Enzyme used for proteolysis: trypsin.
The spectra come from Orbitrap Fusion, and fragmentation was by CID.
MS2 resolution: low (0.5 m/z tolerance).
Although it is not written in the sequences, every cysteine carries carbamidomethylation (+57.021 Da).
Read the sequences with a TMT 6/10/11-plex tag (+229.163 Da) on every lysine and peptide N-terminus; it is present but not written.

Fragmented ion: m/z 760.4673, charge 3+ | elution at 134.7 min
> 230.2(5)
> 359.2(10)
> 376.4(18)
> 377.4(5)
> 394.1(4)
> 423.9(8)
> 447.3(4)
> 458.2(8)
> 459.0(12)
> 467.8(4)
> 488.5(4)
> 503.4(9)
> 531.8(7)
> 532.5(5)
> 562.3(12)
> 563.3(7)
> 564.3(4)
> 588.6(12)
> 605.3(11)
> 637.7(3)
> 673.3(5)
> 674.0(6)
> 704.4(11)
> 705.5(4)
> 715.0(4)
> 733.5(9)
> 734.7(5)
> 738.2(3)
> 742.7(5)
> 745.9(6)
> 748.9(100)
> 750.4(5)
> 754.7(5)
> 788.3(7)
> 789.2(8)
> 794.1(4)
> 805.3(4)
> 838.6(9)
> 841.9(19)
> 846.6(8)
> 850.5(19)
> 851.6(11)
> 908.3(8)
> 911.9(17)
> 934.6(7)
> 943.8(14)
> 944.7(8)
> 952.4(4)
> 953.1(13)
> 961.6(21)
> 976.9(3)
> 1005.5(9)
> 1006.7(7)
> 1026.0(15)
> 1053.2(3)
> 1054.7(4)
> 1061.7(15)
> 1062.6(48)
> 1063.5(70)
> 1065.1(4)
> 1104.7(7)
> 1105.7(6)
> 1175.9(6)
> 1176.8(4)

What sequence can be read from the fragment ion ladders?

Charge 3+ and m/z 760.4673 put the neutral mass of the precursor at 2278.380 Da.

We read the y series from the C-terminus, starting from water plus a proton (19.018):
y1 376.4: +357.4 = K(+229.16)
y2 733.5: +357.1 = K(+229.16)
y3 846.6: +113.1 = L/I
y5 1062.6: +216.0 = a gap, perhaps D + T, or E + S
y6 1175.9: +113.3 = L/I
The last y ion falls 1103.5 short of MH+, which corresponds to an unresolved gap

Reading the b ions from the N-terminus, with a proton (1.007) as the start:
b1 359.2: +358.2 = E with the terminal +229.16
b2 458.2: +99.0 = V
b3 605.3: +147.1 = F
b4 704.4: +99.1 = V
b5 805.3: +100.9 = T
b7 1005.5: +200.2 = a gap, perhaps A + E, or L/I + S, or T + V
b8 1104.7: +99.2 = V

Result: EVFVT<200.2>VL<216.0>LKK, incomplete where a mass is shown. L stands for leucine or isoleucine, which have the same mass.

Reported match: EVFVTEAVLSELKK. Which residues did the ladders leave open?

200.2: EA, 200.080 by calculation
216.0: SE, 216.075 by calculation
The peptide's calculated mass is 2278.376 Da.

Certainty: almost certain, 99%
Fragment assignments:
m/z 359.2: b1
m/z 376.4: y1
m/z 377.4: y1 isotope
m/z 423.9: y3++
m/z 458.2: b2
m/z 488.5: y4++
m/z 503.4: b7++
m/z 531.8: y5++
m/z 588.6: y6++
m/z 605.3: b3
m/z 673.3: y8++
m/z 704.4: b4
m/z 705.5: b4 isotope
m/z 733.5: y2
m/z 734.7: y2 isotope
m/z 805.3: b5
m/z 846.6: y3
m/z 911.9: y12++
m/z 961.6: y13++
m/z 1005.5: b7
m/z 1006.7: b7 isotope
m/z 1062.6: y5
m/z 1104.7: b8
m/z 1105.7: b8 isotope
m/z 1175.9: y6
m/z 1176.8: y6 isotope